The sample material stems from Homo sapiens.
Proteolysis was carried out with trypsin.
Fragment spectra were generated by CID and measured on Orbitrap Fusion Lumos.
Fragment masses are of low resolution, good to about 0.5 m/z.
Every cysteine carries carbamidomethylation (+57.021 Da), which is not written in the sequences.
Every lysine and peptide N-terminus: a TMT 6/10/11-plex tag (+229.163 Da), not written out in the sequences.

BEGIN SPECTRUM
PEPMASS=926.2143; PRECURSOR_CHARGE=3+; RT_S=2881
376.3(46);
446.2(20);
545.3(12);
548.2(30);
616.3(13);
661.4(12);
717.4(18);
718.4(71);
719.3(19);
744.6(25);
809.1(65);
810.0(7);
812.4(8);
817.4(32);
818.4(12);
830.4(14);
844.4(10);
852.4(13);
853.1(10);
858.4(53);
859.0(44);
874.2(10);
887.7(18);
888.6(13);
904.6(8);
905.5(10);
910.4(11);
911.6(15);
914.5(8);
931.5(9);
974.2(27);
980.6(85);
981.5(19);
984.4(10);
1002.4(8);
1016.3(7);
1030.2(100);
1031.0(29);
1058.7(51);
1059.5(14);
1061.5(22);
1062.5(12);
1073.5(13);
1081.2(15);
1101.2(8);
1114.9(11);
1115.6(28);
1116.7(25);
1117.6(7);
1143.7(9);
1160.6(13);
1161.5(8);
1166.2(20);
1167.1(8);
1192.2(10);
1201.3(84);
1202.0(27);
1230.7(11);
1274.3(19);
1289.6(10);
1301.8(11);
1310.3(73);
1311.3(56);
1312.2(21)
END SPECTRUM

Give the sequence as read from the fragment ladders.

Converting the precursor at m/z 926.2143 (3+) to neutral mass gives 2775.621 Da.

For the y series, read from the C-terminus and start from water plus a proton (19.018):
y1 376.3: +357.3 = K(+229.16)
y3 548.2: +171.9 = a gap, perhaps A + T, or D + G
y4 661.4: +113.2 = L/I
y5 718.4: +57.0 = G
y6 817.4: +99.0 = V
y8 1061.5: +244.1 = a gap, perhaps D + E, or F + P, or L/I + M, or M(+15.99) + P
y9 1160.6: +99.1 = V
y10 1289.6: +129.0 = E
What is left from the last y ion to MH+: 1487.0 = a gap that this step does not resolve

b ladder as read from the N-terminus, with a proton (1.007) as the base:
b2 446.2: +445.2 = a gap, perhaps D + T, or E + S, after taking off the terminal +229.16
b3 545.3: +99.1 = V
b4 616.3: +71.0 = A
b5 717.4: +101.1 = T
b6 830.4: +113.0 = L/I
b7 931.5: +101.1 = T
b8 1002.4: +70.9 = A
b9 1073.5: +71.1 = A

Between the cleavages of b 1073.5 and y 1289.6, by the precursor mass: 414.5 = a gap, perhaps G + K(+229.16)

From these steps alone: [445.2 Da]VATLTAA[414.5 Da]EV[244.1 Da]VGL[171.9 Da]K. Any L could be I.

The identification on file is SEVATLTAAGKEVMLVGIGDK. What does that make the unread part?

- (tmt)-SE: calculated 445.238, observed 445.2
- GK(tmt): calculated 414.279, observed 414.5
- ML: calculated 244.125, observed 244.1
- GD: calculated 172.048, observed 171.9
Peptide mass: 2775.602 Da (calculated).

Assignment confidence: 0.99
Fragment ions: y1 (376.3), b2 (446.2), b3 (545.3), y3 (548.2), b4 (616.3), y4 (661.4), b5 (717.4), y5 (718.4), y5 M+1 (719.3), b11 2+ (744.6), b12 2+ (809.1), b6-H2O (812.4), y6 (817.4), y6 M+1 (818.4), b6 (830.4), y12 2+ (852.4), b13 2+ (858.4), y14-H2O 2+ (914.5), b7 (931.5), y15 2+ (974.2), b15 2+ (980.6), b8 (1002.4), b16 2+ (1030.2), b17 2+ (1058.7), y8 (1061.5), y8 M+1 (1062.5), b9 (1073.5), y17 2+ (1081.2), b18 2+ (1115.6), b19 2+ (1143.7), y9 (1160.6), y9 M+1 (1161.5), y19 2+ (1166.2), b20-H2O 2+ (1192.2), b20 2+ (1201.3), y20 2+ (1230.7), y10 (1289.6)